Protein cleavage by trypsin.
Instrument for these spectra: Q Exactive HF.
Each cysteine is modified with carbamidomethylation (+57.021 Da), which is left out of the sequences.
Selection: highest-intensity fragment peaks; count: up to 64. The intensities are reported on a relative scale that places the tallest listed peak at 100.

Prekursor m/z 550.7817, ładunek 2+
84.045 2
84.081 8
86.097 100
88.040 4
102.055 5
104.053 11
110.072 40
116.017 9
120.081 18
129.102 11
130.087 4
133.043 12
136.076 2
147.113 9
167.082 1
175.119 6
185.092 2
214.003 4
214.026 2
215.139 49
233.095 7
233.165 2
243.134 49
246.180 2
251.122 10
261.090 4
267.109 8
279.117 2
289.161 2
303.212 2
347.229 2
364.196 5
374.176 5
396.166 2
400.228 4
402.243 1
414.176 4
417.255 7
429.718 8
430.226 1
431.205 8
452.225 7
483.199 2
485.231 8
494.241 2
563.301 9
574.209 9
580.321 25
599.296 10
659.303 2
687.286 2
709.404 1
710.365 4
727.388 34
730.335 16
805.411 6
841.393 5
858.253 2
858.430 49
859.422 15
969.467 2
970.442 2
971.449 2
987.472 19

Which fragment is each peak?
ion	m/z
y1 +K	147.11
y2 +R	303.21
y3 +N	417.26
y4 +Y	580.32
y5 +F	727.39
y5^2	364.20
y6 +M	858.43
y6^2	429.72
y7 +E	987.47
y7^2	494.24
b2 +IE	243.13
b3 +M	374.18
y1-18	129.10
y1-17	130.09
y3-17	400.23
y5-17	710.37
y6-17	841.39
y7-18	969.47
y7-17	970.44
y7-18^2	485.23
a2	215.14
internal EM-28	233.10
internal MF-28	251.12
internal EM	261.09
internal MF	279.12
immonium E-18	84.05
immonium K-17	84.08
immonium L/I	86.10
immonium E	102.06
immonium M	104.05
immonium F	120.08
immonium Y	136.08
y7-17+i	971.45

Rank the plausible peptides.
1) IEMFYNRK | 99%
Probably co-isolated: HEFCLCGGQSETVK/3 at m/z 551.24, with y2 246.18, b2 267.11, y3 347.23, b3 414.18, y5 563.30, b4 574.21